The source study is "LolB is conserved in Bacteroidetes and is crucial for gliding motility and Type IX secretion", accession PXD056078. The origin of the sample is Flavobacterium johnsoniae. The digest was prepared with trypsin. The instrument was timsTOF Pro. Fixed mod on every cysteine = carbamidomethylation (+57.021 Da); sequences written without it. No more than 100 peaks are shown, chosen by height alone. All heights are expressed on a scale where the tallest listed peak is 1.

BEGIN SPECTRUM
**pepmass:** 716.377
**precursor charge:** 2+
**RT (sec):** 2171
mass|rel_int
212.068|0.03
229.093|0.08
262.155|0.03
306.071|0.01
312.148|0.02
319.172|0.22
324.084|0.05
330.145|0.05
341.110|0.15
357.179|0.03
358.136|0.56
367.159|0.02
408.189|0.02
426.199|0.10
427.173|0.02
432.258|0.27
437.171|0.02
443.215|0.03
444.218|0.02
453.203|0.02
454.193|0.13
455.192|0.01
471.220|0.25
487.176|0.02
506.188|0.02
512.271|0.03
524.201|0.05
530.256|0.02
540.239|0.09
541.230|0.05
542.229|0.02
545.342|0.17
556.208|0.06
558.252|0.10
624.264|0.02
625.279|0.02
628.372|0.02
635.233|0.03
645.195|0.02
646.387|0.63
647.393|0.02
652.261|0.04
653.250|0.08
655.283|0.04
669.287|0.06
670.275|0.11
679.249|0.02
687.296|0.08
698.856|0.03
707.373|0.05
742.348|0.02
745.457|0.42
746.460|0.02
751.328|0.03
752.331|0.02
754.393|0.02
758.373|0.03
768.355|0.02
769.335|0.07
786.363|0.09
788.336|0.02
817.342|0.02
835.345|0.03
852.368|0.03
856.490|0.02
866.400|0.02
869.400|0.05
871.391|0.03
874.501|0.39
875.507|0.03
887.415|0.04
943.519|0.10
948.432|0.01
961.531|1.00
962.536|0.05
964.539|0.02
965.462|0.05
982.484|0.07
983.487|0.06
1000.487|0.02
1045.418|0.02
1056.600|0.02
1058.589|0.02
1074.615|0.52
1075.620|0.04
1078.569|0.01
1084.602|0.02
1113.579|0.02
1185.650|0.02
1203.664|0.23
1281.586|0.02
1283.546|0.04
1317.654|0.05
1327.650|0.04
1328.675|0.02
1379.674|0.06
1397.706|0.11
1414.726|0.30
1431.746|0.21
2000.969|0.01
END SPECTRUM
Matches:
1. NNELSEVTIIGSR: high, 99%
Modifications: none
Molecular formula: C59H102N18O23
Calculated monoisotopic mass: 1430.7365 Da
Explained intensity: 79%
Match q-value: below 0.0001
Residues the ladder does not order: S12-R13
Interpreted peaks:
262.155: y2
319.172: y3
432.258: y4
545.342: y5
646.387: y6
745.457: y7
874.501: y8
961.531: y9
1074.615: y10
1203.664: y11
229.093: b2
358.136: b3
471.220: b4
558.252: b5
687.296: b6
786.363: b7
887.415: b8
1000.487: b9
1113.579: b10
628.372: y6-H2O
856.490: y8-H2O
943.519: y9-H2O
1056.600: y10-H2O
1185.650: y11-H2O
212.068: b2-NH3
341.110: b3-NH3
454.193: b4-NH3
540.239: b5-H2O
541.230: b5-NH3
669.287: b6-H2O
670.275: b6-NH3
768.355: b7-H2O
769.335: b7-NH3
869.400: b8-H2O
982.484: b9-H2O
330.145: a3
530.256: a5
758.373: a7
707.373: precursor-H2O 2+
1431.746: precursor
357.179: NEL internal
455.192: b4-NH3 M+1
542.229: b5-NH3 M+1
647.393: y6 M+1
746.460: y7 M+1
875.507: y8 M+1
962.536: y9 M+1
983.487: b9-H2O M+1
1075.620: y10 M+1